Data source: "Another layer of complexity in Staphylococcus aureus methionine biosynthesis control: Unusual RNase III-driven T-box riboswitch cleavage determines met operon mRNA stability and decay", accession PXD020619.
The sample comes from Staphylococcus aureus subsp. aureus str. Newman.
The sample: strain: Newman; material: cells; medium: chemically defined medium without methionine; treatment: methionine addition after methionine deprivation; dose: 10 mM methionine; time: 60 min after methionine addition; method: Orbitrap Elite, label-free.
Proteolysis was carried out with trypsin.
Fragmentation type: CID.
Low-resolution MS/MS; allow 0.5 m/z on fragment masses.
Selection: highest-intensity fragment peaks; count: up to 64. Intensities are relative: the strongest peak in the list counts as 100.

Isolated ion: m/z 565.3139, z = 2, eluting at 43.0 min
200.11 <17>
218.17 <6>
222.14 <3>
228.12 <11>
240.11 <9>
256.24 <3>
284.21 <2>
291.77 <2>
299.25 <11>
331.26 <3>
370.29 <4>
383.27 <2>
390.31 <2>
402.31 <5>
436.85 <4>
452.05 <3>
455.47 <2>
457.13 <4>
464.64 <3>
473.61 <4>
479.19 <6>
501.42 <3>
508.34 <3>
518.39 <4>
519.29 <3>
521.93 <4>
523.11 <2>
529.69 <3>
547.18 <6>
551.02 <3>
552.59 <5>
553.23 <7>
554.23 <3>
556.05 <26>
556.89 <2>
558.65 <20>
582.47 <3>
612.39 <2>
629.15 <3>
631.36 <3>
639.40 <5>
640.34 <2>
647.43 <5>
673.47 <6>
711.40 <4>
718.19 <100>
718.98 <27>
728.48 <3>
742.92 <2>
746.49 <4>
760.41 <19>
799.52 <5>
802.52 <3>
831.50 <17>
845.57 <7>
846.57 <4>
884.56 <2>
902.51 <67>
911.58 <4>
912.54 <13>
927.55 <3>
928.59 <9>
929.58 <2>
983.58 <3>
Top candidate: (cam)-GIAASDGVAIAK, 80%; or anything else, 20%
Assigned peaks:
200.11 <17> a2 or y2-H2O
218.17 <6> y2
222.14 <3> ?
228.12 <11> b2
240.11 <9> ?
256.24 <3> ?
284.21 <2> ?
291.77 <2> ?
299.25 <11> b3
331.26 <3> y3
370.29 <4> b4
383.27 <2> ?
390.31 <2> ?
402.31 <5> y4
436.85 <4> ?
452.05 <3> ?
455.47 <2> ?
457.13 <4> ?
464.64 <3> ?
473.61 <4> ?
479.19 <6> ?
501.42 <3> y5
508.34 <3> y11++
518.39 <4> ?
519.29 <3> ?
521.93 <4> ?
523.11 <2> ?
529.69 <3> ?
547.18 <6> ?
551.02 <3> ?
552.59 <5> ?
553.23 <7> ?
554.23 <3> ?
556.05 <26> prec-H2O++
556.89 <2> ?
558.65 <20> ?
582.47 <3> ?
612.39 <2> ?
629.15 <3> ?
631.36 <3> ?
639.40 <5> ?
640.34 <2> ?
647.43 <5> ?
673.47 <6> y7
711.40 <4> ?
718.19 <100> ?
718.98 <27> ?
728.48 <3> b8
742.92 <2> ?
746.49 <4> ?
760.41 <19> y8
799.52 <5> b9
802.52 <3> ?
831.50 <17> y9
845.57 <7> ?
846.57 <4> ?
884.56 <2> ?
902.51 <67> y10
911.58 <4> ?
912.54 <13> b10
927.55 <3> ?
928.59 <9> ?
929.58 <2> ?
983.58 <3> b11